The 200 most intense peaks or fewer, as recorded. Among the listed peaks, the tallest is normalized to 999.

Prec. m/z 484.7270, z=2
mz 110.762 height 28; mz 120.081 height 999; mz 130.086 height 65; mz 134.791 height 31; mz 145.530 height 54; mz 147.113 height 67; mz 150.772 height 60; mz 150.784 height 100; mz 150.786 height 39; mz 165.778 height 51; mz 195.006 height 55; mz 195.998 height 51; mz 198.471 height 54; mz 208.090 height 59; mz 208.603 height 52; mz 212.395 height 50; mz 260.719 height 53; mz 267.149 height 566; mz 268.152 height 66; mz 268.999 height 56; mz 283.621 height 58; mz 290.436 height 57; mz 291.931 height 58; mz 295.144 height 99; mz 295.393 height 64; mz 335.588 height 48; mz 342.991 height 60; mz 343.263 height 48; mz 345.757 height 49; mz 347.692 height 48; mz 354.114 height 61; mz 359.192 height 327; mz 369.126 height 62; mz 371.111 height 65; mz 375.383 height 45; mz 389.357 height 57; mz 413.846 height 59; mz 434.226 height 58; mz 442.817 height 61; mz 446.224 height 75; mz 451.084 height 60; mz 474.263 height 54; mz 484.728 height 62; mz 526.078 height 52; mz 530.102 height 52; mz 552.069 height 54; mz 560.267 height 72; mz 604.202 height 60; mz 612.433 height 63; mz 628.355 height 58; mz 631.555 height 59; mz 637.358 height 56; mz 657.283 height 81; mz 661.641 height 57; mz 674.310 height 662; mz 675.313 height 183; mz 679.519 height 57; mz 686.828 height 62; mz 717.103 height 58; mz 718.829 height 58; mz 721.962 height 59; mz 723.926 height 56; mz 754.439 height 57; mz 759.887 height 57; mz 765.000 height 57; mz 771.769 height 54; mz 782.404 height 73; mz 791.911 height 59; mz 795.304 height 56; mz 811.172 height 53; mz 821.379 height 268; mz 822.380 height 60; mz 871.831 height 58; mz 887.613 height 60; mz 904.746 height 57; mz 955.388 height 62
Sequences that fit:
1. FFNNSPDK - confident
Chemical formula: C44H61N11O14 | Theoretical neutral mass: 967.4399 Da | Error: -0.5 ppm | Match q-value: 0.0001 | Order not shown by the fragments: P6-D7
Peak identities:
y1	147.113
y3	359.192
y4	446.224
y5	560.267
y6	674.310
y7	821.379
b2	295.144
y1-NH3	130.086
y6-NH3	657.283
a2	267.149
p++	484.728
immonium F	120.081
a2 isotope	268.152
y6 isotope	675.313
y7 isotope	822.380

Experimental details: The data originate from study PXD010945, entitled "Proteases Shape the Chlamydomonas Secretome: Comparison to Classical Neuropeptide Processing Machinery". Source organism: Chlamydomonas reinhardtii. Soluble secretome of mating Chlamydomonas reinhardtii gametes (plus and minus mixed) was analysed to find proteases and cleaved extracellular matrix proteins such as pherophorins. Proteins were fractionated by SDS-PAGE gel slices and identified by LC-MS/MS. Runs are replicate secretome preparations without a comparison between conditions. Digestion of the proteins employed trypsin. Spectrometer: Orbitrap Fusion.